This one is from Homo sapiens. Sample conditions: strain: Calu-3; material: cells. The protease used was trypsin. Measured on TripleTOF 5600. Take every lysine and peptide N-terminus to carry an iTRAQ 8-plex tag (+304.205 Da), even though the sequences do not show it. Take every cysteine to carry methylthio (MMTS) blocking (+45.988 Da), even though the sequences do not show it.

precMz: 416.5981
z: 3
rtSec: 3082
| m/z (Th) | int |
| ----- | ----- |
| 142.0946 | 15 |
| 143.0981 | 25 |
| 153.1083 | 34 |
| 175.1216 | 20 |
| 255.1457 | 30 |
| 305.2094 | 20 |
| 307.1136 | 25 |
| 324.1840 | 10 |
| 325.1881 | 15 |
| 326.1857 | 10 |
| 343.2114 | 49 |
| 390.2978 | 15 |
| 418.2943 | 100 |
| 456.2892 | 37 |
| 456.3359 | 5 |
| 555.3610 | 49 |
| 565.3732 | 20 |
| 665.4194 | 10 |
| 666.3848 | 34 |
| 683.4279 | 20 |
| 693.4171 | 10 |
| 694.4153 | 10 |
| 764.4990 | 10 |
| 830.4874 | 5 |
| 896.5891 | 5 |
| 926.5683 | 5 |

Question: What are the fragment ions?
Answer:
- 175.12: y1 +R
- 343.21: y3 +AP
- 456.29: y4 +L
- 555.36: y5 +V
- 683.43: y6 +Q
- 830.49: y7 +F
- 418.29: b1 +L
- 565.37: b2 +F
- 693.42: b3 +Q
- 255.15: y2-NH3
- 326.19: y3-NH3
- 666.38: y6-NH3
- 390.30: a1
- 665.42: a3

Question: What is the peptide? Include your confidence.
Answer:
#1 LFQVLAPR - confident

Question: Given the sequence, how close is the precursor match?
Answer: Computed m/z 416.5974, giving +1.6 ppm error.

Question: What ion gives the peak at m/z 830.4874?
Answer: That's y7 at m/z 830.4874, in other words the last 7 residues (FQVLAPR), charge 1+.

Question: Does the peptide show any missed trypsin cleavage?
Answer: Count: 0.